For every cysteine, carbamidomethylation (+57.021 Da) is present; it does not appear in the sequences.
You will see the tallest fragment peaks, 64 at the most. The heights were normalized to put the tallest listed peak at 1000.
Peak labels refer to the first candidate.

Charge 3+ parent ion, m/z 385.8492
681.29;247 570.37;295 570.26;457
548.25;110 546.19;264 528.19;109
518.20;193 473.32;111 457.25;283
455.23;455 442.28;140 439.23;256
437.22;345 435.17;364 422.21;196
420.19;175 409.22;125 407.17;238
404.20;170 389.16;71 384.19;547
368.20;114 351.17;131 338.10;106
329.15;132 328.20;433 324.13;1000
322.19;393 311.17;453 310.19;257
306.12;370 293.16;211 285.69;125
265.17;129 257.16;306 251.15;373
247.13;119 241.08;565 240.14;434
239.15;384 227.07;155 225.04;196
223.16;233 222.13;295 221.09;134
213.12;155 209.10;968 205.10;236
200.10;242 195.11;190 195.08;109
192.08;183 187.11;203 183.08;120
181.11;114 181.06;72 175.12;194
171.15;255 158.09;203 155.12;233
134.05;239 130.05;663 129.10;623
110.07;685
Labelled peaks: y1 +D (134.05), y2 +L (247.13), y3 +H (384.19), y4 +A (455.23), y5 +D (570.26), b2 +KQ (257.16), b3 +A (328.20), b4 +E (457.25), y4-H2O (437.22), y6-H2O (681.29), b2-H2O (239.15), b2-NH3 (240.14), b3-H2O (310.19), b3-NH3 (311.17), b4-H2O (439.23), int(AHL) (322.19), int(DAH) (324.13), int(QAE) (329.15), imm. H (110.07)
Sequences that fit:
- KQAEEDAHLD [very high, 99%]
Modified residues: none
Formula: C47H74N14O20
Error: +4.7 ppm
Explained intensity: 42%
Backbone bonds with an ion: 8 of 9
From protein: Enolase-phosphatase E1 (ENOPH1, Q9UHY7)
Position in protein: 61-70
Precursor neutral mass: 1154.526 Da
Residues the ladder does not order: K1-Q2

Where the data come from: Sample species: Homo sapiens. The peptide ions were fragmented by HCD.